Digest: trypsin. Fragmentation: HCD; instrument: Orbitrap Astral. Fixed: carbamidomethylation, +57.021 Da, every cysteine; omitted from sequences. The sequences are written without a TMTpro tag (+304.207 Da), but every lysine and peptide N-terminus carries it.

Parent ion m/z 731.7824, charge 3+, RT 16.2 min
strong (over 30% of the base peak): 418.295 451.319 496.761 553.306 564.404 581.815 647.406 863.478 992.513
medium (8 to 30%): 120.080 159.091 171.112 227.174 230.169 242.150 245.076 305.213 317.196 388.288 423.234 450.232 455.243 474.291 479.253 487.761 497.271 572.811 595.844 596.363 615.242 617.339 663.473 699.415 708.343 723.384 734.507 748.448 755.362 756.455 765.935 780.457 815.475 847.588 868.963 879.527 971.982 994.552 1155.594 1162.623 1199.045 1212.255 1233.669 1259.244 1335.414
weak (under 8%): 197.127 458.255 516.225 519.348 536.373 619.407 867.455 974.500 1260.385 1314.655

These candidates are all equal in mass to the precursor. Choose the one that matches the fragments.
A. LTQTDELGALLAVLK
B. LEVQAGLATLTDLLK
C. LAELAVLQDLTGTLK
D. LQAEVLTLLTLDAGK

Result: A, LTQTDELGALLAVLK. Matched ions (b and y): 13 for A, 3 for B, 3 for C and 2 for D.

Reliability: very strong
Peak annotations: {"451.319": "y1", "564.404": "y2", "663.473": "y3", "734.507": "y4", "847.588": "y5", "418.295": "b1", "519.348": "b2", "647.406": "b3", "748.448": "b4", "863.478": "b5", "992.513": "b6", "1162.623": "b8", "1233.669": "b9", "879.527": "y14-H2O 2+", "974.500": "b6-H2O", "619.407": "a3", "171.112": "internal-LG", "227.174": "internal-LL", "242.150": "internal-LGA", "245.076": "internal-DE", "305.213": "whole tag"}